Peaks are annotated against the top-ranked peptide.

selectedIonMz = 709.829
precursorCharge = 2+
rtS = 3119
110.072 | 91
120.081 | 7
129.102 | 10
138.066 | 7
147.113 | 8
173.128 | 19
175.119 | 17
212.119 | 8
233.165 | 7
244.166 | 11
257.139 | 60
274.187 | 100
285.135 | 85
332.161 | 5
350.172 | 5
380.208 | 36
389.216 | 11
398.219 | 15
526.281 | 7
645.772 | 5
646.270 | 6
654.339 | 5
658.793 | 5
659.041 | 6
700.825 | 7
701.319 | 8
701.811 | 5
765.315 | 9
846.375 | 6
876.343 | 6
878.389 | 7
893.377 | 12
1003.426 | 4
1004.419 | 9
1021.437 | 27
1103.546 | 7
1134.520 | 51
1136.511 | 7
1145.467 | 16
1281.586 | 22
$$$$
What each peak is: {"175.119": "y1 +R", "274.187": "y2 +V", "389.216": "y3 +D", "765.315": "y6 +C(+57.02)TD", "893.377": "y7 +Q", "1021.437": "y8 +Q", "1134.520": "y9 +I", "1281.586": "y10 +F", "285.135": "b2 +HF", "398.219": "b3 +I", "526.281": "b4 +Q", "654.339": "b5 +Q", "1145.467": "b9", "1003.426": "y8-H2O", "1004.419": "y8-NH3", "380.208": "b3-H2O", "257.139": "a2", "700.825": "parent-H2O^2+", "701.319": "parent-NH3^2+", "110.072": "imm H", "120.081": "imm F"}
Peptide call: HFIQQC(+57.02)TDDVR
Match confidence: firm, 99%
Modified residues: carbamidomethylation on C6
Theoretical neutral mass: 1417.6408 Da
Matched intensity: 81%
Backbone bonds with an ion: 8 of 10
Taxon: Homo sapiens
Order taken from the database: C6-D8

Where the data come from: The sample is from Homo sapiens. Sample details: material: peripheral blood mononuclear cell nuclear extract; treatment: none (nuclear proteome); extract: nuclear extract, FASP digest; method: label-free, SAX fractionation; fraction: SAX pH 11. The method of fragmentation was HCD.